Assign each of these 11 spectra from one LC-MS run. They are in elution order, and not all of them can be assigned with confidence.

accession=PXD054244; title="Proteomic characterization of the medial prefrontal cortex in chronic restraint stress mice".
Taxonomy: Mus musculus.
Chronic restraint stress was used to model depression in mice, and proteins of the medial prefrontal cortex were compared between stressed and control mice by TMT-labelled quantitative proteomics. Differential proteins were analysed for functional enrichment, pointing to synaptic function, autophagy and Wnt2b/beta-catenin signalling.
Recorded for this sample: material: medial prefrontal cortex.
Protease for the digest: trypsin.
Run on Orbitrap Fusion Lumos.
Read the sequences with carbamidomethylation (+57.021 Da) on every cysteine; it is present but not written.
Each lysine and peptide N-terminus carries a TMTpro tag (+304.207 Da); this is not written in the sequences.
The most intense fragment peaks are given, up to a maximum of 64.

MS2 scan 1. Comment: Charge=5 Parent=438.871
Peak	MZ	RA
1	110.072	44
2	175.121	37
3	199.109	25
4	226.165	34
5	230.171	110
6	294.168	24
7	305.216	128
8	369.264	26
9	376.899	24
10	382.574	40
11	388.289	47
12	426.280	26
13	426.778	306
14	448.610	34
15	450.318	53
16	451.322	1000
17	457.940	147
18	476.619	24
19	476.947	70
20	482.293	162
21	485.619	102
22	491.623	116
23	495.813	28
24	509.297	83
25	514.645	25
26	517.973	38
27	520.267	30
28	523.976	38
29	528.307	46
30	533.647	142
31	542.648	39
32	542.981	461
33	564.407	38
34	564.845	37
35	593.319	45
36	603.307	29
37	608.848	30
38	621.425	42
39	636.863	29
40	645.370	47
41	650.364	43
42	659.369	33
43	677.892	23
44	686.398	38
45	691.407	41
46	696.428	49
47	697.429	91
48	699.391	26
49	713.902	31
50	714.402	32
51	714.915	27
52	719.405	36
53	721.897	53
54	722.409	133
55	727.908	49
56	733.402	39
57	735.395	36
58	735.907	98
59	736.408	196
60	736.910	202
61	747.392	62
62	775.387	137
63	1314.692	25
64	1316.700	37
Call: KDHRPETPGIK
Confidence: 0.99
Modifications: only the fixed ones | Explained intensity: 48% | Bond coverage: 8 of 10 | Precursor neutral mass: 2189.319 Da
Fragment ions: y1 451.322 | y1++ 226.165 | y2 564.407 | y3 621.425 | b1++ 369.264 | b2++ 426.778 | b4+++ 382.574 | b6+++ 457.940 | b7+++ 491.623 | b8+++ 523.976 | b9+++ 542.981 | b4-NH3++ 564.845 | b6-NH3++ 677.892 | internal TP 199.109 | internal HR 294.168 | internal HRPE 520.267 | imm(H) 110.072 | cleaved tag 305.216

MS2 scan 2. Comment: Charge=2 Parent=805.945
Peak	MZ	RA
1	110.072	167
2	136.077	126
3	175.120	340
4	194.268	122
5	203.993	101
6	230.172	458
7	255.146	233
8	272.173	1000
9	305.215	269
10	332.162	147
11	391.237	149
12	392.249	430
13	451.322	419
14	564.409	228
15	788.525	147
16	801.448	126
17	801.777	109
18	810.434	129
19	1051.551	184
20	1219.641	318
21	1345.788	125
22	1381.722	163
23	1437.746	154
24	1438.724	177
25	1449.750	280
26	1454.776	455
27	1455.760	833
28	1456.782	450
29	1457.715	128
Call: SPAYSVSTIEPR
Confidence: 0.90
Modifications: only the fixed ones | Explained intensity: 41% | Bond coverage: 5 of 11 | Precursor neutral mass: 1609.875 Da
Fragment ions: y1 175.120 | y2 272.173 | y7 801.448 | y9 1051.551 | y11 1219.641 | b1 392.249 | b5 810.434 | y2-NH3 255.146 | internal PAY 332.162 | imm(Y) 136.077 | cleaved tag 305.215

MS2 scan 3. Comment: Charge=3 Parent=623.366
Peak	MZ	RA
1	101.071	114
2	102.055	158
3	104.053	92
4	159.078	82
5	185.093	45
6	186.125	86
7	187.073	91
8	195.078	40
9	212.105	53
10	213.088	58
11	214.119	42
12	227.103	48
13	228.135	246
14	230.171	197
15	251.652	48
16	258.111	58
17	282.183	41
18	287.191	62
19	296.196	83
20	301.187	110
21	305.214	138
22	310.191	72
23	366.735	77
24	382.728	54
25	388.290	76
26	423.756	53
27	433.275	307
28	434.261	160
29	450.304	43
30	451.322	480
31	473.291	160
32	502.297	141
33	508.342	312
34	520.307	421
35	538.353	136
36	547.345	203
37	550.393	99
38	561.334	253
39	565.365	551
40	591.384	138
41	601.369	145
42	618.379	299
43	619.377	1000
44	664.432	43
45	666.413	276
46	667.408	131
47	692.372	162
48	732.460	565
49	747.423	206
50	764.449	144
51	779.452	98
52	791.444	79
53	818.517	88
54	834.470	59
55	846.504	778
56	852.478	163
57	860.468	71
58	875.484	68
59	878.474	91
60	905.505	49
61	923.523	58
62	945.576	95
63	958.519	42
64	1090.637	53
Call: QSVLNVAGETGGK
Confidence: 0.99
Modifications: only the fixed ones | Explained intensity: 63% | Bond coverage: 11 of 12 | Precursor neutral mass: 1867.076 Da
Fragment ions: y1 451.322 | y2 508.342 | y3 565.365 | y4 666.413 | y6 852.478 | y7 923.523 | b1 433.275 | b2 520.307 | b3 619.377 | b4 732.460 | b5 846.504 | b6 945.576 | y6-H2O 834.470 | y7-H2O 905.505 | b2-H2O 502.297 | b3-H2O 601.369 | a3 591.384 | internal TG 159.078 | internal NV-CO 186.125 | internal GE 187.073 | internal NV 214.119 | internal LN 228.135 | internal AGE 258.111 | imm(Q) 101.071 | imm(E) 102.055 | cleaved tag 305.214

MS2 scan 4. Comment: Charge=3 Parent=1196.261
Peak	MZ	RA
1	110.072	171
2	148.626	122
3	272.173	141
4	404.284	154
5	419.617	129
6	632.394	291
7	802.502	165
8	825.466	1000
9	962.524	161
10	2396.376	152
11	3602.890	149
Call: VLDGLTASSPGSGSSSGSNSGGAGSGSVHPGGTAGLPR
Confidence: 0.60
Precursor neutral mass: 3585.761 Da
Fragment ions: y2 272.173 | y9 825.466 | y10 962.524 | b1 404.284 | b3 632.394 | b5 802.502 | imm(H) 110.072

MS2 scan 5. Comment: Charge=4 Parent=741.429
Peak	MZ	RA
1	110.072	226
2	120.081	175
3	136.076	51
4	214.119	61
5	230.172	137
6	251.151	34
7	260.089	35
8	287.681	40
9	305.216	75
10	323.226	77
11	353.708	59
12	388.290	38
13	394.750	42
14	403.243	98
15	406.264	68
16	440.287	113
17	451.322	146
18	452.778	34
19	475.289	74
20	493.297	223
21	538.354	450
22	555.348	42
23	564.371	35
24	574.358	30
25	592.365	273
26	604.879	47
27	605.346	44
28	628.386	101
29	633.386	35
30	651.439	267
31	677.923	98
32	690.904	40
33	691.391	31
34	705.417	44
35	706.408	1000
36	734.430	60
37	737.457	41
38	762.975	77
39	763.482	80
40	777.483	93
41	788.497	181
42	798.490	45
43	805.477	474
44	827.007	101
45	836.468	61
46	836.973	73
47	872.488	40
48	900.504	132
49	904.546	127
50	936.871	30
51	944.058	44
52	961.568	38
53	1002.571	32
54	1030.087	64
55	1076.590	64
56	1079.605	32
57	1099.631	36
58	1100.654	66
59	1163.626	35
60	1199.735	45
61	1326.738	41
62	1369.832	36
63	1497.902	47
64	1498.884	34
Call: SSINVFSFQKNQYRGFK
Confidence: 0.90
Modifications: only the fixed ones | Explained intensity: 38% | Bond coverage: 5 of 16 | Precursor neutral mass: 2961.687 Da
Fragment ions: y1 451.322 | y4++ 406.264 | y12++ 1079.605 | b3 592.365 | b4 706.408 | b5 805.477 | b13++ 1076.590 | b3-H2O 574.358 | a3 564.371 | a5 777.483 | imm(F) 120.081 | imm(Y) 136.076 | cleaved tag 305.216

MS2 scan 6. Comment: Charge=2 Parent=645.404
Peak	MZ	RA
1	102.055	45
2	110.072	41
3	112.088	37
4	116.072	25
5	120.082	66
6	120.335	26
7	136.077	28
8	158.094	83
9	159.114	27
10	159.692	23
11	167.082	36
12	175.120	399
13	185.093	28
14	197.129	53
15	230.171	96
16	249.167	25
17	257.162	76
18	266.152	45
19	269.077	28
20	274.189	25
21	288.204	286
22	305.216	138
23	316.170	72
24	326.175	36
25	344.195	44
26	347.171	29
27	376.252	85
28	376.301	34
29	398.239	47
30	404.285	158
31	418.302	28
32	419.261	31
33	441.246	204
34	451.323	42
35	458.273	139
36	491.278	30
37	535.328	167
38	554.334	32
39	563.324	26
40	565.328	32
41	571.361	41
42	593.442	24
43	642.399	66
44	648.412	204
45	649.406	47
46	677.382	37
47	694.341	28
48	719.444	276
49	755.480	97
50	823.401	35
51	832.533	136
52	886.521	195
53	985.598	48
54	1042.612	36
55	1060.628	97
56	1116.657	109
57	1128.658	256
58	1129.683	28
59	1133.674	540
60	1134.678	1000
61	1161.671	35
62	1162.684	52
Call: VMLALPSVR
Confidence: 0.99
Modifications: only the fixed ones | Explained intensity: 41% | Bond coverage: 7 of 8 | Precursor neutral mass: 1288.793 Da
Fragment ions: y1 175.120 | y2 274.189 | y4 458.273 | y5 571.361 | y6 642.399 | y7 755.480 | y8 886.521 | b1 404.285 | b2 535.328 | b3 648.412 | b4 719.444 | b5 832.533 | y1-NH3 158.094 | y2-NH3 257.162 | y3-NH3 344.195 | y4-NH3 441.246 | y5-NH3 554.334 | internal MLA 316.170 | imm(R-NH3) 112.088 | cleaved tag 305.216

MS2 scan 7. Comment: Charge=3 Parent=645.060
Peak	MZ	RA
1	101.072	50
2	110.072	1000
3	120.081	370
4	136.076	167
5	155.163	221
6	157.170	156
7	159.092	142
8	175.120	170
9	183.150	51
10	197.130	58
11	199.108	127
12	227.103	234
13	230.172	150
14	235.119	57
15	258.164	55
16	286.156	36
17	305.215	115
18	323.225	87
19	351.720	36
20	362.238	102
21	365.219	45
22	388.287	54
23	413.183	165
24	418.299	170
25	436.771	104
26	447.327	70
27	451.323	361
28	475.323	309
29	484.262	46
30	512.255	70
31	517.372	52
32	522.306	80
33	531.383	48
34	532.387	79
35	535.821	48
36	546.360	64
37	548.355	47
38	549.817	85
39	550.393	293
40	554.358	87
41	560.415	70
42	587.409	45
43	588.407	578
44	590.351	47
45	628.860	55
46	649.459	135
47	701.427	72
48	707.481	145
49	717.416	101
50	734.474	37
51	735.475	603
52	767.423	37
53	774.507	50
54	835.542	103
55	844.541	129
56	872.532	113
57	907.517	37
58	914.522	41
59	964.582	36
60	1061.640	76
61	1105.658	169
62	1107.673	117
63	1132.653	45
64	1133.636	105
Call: GLLFHPEWVVK
Confidence: 0.99
Modifications: only the fixed ones | Explained intensity: 66% | Bond coverage: 10 of 10 | Precursor neutral mass: 1932.158 Da
Fragment ions: y1 451.323 | y2 550.393 | y3 649.459 | y4 835.542 | y5 964.582 | y6 1061.640 | b1 362.238 | b2 475.323 | b3 588.407 | b4 735.475 | b5 872.532 | b5++ 436.771 | b7++ 549.817 | a2 447.327 | a3 560.415 | a4 707.481 | a5 844.541 | internal PE-CO 199.108 | internal PE 227.103 | internal HP 235.119 | internal WV-CO 258.164 | internal WV 286.156 | internal PEW 413.183 | internal PEWV 512.255 | imm(H) 110.072 | imm(F) 120.081 | imm(W) 159.092 | cleaved tag 305.215

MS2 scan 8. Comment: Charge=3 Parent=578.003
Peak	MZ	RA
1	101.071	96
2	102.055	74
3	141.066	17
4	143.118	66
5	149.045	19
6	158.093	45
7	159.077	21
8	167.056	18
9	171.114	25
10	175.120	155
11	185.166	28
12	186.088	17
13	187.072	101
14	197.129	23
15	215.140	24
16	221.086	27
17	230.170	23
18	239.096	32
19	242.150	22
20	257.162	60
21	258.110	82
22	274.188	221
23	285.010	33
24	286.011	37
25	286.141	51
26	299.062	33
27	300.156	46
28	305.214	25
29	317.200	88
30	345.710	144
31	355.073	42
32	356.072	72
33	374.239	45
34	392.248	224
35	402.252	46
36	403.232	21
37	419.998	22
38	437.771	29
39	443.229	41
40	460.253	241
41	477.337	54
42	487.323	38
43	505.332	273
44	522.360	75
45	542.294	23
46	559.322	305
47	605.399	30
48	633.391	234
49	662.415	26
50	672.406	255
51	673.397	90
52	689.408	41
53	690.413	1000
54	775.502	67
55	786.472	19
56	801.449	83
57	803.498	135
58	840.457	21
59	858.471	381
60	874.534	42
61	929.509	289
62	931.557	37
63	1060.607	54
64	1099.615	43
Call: SLQGLAGEIVGEVR
Confidence: 0.99
Modifications: only the fixed ones | Explained intensity: 83% | Bond coverage: 13 of 13 | Precursor neutral mass: 1730.987 Da
Fragment ions: y1 175.120 | y2 274.188 | y3 403.232 | y4 460.253 | y5 559.322 | y6 672.406 | y7 801.449 | y8 858.471 | y9 929.509 | y11 1099.615 | b1 392.248 | b2 505.332 | b3 633.391 | b4 690.413 | b5 803.498 | b6 874.534 | b7 931.557 | b8 1060.607 | y1-NH3 158.093 | y2-NH3 257.162 | y4-NH3 443.229 | y5-NH3 542.294 | y8-H2O 840.457 | b2-H2O 487.323 | b5-NH3 786.472 | a2 477.337 | a3 605.399 | a4 662.415 | a5 775.502 | internal GL-CO 143.118 | internal GE-CO 159.077 | internal GL 171.114 | internal QG 186.088 | internal GE 187.072 | internal LQ 242.150 | internal AGE 258.110 | internal VGE 286.141 | internal GEI 300.156 | imm(Q) 101.071 | imm(E) 102.055 | cleaved tag 305.214

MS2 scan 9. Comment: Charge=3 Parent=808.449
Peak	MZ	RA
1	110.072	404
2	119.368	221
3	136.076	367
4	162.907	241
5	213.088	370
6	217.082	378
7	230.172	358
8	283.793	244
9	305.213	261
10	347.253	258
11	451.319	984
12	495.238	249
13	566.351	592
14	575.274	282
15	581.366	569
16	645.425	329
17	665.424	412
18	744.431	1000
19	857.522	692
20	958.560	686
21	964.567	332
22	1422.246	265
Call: LYYLTSEADVEAVVDK
Confidence: 0.99
Modifications: only the fixed ones | Explained intensity: 63% | Bond coverage: 8 of 15 | Precursor neutral mass: 2422.325 Da
Fragment ions: y1 451.319 | y2 566.351 | y3 665.424 | y6 964.567 | b2 581.366 | b3 744.431 | b4 857.522 | b5 958.560 | internal SE 217.082 | imm(Y) 136.076

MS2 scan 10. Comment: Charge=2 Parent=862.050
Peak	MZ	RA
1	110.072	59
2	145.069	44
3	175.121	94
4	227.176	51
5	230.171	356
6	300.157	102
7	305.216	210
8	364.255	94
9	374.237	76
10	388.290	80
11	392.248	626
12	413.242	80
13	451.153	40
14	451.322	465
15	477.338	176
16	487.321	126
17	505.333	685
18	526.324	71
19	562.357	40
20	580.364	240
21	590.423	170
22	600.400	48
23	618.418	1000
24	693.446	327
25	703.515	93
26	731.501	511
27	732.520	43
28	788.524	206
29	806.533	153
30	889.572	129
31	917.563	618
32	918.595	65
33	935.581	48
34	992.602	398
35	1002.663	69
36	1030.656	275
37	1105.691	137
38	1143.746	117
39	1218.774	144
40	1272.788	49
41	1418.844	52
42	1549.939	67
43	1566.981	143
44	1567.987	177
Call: SILIGEILEK
Confidence: 0.99
Modifications: only the fixed ones | Explained intensity: 83% | Bond coverage: 9 of 9 | Precursor neutral mass: 1722.085 Da
Fragment ions: y1 451.322 | y2 580.364 | y3 693.446 | y4 806.533 | y5 935.581 | y6 992.602 | y7 1105.691 | y8 1218.774 | b1 392.248 | b2 505.333 | b3 618.418 | b4 731.501 | b5 788.524 | b6 917.563 | b7 1030.656 | b8 1143.746 | b9 1272.788 | y2-H2O 562.357 | b2-H2O 487.321 | b3-H2O 600.400 | a1 364.255 | a2 477.338 | a3 590.423 | a6 889.572 | a7 1002.663 | internal IL 227.176 | internal IGE 300.157 | internal LIGE 413.242 | cleaved tag 305.216

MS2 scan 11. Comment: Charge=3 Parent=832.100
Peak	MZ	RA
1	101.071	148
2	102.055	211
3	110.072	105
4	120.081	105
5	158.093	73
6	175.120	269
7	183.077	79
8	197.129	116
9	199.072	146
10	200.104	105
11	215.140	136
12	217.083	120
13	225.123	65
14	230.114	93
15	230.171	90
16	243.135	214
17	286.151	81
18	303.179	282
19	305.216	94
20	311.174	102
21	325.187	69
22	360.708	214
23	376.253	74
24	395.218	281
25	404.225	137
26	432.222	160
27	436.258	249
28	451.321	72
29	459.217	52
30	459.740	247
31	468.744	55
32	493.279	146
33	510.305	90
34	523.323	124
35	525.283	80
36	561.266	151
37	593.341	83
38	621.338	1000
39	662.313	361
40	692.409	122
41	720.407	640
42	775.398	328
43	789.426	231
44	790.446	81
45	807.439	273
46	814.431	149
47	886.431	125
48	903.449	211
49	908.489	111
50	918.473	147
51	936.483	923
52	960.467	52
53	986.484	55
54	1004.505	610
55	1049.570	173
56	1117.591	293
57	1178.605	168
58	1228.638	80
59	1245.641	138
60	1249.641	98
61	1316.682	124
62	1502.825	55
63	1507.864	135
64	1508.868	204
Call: MGQVSELEAQLTQLTEEQR
Confidence: 0.99
Modifications: only the fixed ones | Explained intensity: 76% | Bond coverage: 18 of 18 | Precursor neutral mass: 2493.278 Da
Fragment ions: y1 175.120 | y2 303.179 | y3 432.222 | y4 561.266 | y5 662.313 | y6 775.398 | y7 903.449 | y8 1004.505 | y9 1117.591 | y10 1245.641 | y11 1316.682 | b1 436.258 | b2 493.279 | b3 621.338 | b4 720.407 | b5 807.439 | b6 936.483 | b7 1049.570 | b8 1178.605 | b9 1249.641 | y1-NH3 158.093 | y2-NH3 286.151 | y7-NH3 886.431 | b5-H2O 789.426 | b6-H2O 918.473 | a3 593.341 | a4 692.409 | a6 908.489 | internal LT-H2O 197.129 | internal SE-H2O 199.072 | internal AQ 200.104 | internal LT 215.140 | internal SE 217.083 | internal EL-H2O 225.123 | internal TQ 230.114 | internal EL 243.135 | imm(Q) 101.071 | imm(E) 102.055 | cleaved tag 305.216